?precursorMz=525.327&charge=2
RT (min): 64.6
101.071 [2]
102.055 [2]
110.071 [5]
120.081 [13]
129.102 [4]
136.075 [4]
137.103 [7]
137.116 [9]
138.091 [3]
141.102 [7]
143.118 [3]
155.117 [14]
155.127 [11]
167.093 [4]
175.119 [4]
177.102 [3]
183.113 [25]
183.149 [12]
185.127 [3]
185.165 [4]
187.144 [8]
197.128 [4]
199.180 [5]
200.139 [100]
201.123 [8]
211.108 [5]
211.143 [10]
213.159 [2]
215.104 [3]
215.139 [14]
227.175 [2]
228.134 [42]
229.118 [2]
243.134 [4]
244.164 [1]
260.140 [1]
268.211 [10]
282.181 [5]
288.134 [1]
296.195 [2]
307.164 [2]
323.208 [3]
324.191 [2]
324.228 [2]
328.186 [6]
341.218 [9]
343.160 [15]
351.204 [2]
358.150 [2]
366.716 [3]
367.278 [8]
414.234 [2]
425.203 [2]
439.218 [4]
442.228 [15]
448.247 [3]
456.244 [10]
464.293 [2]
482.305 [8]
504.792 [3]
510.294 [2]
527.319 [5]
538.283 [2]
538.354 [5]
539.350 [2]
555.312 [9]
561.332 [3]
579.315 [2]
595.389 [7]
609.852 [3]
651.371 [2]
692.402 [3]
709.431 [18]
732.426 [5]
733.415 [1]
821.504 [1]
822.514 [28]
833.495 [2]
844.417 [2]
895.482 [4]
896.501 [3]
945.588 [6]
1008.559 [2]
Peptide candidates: {"NLLNLDVIK(+8)": "firm"}
Modifications: a heavy SILAC label on K9
Formula: C41[13C]6H84N10[15N]2O14
Backbone bonds with an ion: 7 of 8
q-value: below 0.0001
From protein: WD repeat-containing protein 36 (WDR36, Q8NI36)
Observed mass: 1048.639 Da
Fragment matches:
mz,ion
200.14,a2
228.13,b2
822.51,y7
709.43,y6
343.16,int NLD
442.23,int NLDV
155.13,y1
268.21,y2
456.24,int LNLD
341.22,b3
137.12,y1-H2O
201.12,int LD-CO
482.31,y4
367.28,y3
595.39,y5
328.19,int LDV
199.18,int LL-CO
211.11,b2-NH3
185.17,int VI-CO
323.21,b3-H2O
215.10,int DV
692.40,y6-NH3
324.19,b3-NH3
227.18,int LL
213.16,int VI
464.29,y4-H2O
229.12,int LD

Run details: The sample under study is from Homo sapiens. Sample details: strain: HEK293T; material: nuclear extract pull-down; extract: mononucleosome pull-down, in-gel digest; bait: H2AK119ub1 mononucleosome and unmodified H2A mononucleosome mixed. Cleavage enzyme: trypsin. Spectra were acquired by HCD fragmentation; the instrument was Q Exactive.